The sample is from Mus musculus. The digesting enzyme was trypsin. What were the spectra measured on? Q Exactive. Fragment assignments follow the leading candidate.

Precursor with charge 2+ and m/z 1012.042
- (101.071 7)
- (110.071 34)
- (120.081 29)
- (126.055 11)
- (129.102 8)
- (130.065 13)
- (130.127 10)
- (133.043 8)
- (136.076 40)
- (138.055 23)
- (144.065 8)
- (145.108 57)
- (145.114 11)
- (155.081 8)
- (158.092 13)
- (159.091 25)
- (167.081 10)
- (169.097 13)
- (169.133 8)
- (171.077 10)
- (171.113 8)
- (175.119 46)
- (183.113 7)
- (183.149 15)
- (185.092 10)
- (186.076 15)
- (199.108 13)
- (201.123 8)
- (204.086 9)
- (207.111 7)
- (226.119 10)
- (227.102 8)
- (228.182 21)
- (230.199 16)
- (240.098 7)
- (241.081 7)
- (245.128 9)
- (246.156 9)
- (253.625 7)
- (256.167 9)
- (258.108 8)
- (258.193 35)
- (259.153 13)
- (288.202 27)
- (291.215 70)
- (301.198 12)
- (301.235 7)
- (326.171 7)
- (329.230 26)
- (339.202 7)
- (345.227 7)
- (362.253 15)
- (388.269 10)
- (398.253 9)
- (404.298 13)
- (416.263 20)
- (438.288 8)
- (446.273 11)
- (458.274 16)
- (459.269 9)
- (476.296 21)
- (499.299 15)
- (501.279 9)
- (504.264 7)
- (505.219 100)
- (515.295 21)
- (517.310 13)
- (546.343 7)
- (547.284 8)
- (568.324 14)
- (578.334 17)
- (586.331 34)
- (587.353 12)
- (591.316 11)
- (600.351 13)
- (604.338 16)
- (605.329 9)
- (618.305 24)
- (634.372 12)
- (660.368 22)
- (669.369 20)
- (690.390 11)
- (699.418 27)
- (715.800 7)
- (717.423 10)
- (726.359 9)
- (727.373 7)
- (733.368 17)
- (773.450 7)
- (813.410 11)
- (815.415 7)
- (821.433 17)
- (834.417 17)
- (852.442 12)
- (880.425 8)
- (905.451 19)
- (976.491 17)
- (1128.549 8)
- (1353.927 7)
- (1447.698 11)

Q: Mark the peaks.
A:
291.215  y1 +K(itraq4)
362.253  y2 +A
476.296  y3 +N
690.390  y5 +VD
821.433  y6 +M
258.193  b1 +(itraq4)-I
329.230  b2 +A
458.274  b3 +E
515.295  b4 +G
834.417  b7 +FGD
905.451  b8 +A
976.491  b9 +A
345.227  y2-NH3
459.269  y3-NH3
586.331  y10-H2O++
230.199  a1
301.235  a2
240.098  internal AEG-H2O
256.167  internal AAL
258.108  internal AEG
120.081  immonium F
145.108  cleaved tag

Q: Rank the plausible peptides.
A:
  (itraq4)-IAEGFGDAALIMVDNAK(itraq4), high

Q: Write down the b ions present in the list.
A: b1, b2, b3, b4, b7, b8 and b9.

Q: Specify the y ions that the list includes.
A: y1, y2, y3, y5 and y6.

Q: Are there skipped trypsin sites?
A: No, none.

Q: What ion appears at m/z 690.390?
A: For m/z 690.390, the assignment is y5: the last 5 residues (VDNAK), charge 1+.